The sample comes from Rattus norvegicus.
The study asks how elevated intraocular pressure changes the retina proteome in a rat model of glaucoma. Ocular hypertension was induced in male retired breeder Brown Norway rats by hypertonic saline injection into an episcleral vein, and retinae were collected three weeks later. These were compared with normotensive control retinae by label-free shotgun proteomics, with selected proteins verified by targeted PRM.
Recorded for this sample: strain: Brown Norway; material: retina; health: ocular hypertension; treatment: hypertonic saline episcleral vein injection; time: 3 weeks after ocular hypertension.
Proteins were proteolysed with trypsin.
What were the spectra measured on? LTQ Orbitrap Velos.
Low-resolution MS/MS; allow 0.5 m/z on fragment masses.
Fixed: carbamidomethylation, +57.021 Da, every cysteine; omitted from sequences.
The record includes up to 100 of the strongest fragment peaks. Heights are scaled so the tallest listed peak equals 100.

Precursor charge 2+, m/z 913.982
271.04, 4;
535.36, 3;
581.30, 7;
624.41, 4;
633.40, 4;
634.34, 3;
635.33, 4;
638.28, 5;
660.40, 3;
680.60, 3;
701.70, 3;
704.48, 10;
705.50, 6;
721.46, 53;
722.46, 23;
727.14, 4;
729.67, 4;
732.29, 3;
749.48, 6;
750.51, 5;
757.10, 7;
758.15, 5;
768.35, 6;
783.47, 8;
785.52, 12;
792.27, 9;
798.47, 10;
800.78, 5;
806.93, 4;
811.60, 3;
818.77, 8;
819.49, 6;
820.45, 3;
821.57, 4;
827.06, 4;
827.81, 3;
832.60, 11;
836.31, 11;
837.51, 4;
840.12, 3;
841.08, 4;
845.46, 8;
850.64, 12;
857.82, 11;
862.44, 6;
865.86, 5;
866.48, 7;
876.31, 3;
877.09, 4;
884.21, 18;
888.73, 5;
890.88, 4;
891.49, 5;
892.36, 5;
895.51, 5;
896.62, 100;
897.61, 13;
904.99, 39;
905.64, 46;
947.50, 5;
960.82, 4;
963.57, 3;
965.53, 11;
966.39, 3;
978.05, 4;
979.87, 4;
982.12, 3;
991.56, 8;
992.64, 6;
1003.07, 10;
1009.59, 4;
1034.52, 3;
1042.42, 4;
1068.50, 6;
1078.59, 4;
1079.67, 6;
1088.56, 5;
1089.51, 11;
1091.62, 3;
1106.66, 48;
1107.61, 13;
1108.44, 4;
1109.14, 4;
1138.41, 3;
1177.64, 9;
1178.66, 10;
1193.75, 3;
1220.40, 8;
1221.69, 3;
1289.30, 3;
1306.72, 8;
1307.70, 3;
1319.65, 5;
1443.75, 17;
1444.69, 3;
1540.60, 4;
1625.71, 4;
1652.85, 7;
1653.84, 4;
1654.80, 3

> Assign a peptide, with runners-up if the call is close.
NIRHEVLEDNVGYLR
Probability correct: 99%
Not ruled out: none close

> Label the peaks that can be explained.
y6 at 721.46, b9 at 1106.66, p-H2O++ at 904.99, y6 M+1 at 722.46, y12 at 1443.75, b9 M+1 at 1107.61, b9-NH3 at 1089.51, y7 at 836.31, y8 at 965.53, y6-NH3 at 704.48, y10 at 1177.64, b8 at 991.56, y11 at 1306.72, b7-NH3 at 845.46, b14 at 1652.85, b8 M+1 at 992.64, b6 at 749.48, b7 at 862.44, y7-NH3 at 819.49, y6-NH3 M+1 at 705.50, b9-H2O at 1088.56, b11 at 1319.65, y8-H2O at 947.50, b5-NH3 at 633.40, b14 M+1 at 1653.84, y8 M+1 at 966.39, a8 at 963.57, y12 M+1 at 1444.69, y7-NH3 M+1 at 820.45, y11 M+1 at 1307.70

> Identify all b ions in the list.
b6, b7, b8, b9, b11 and b14.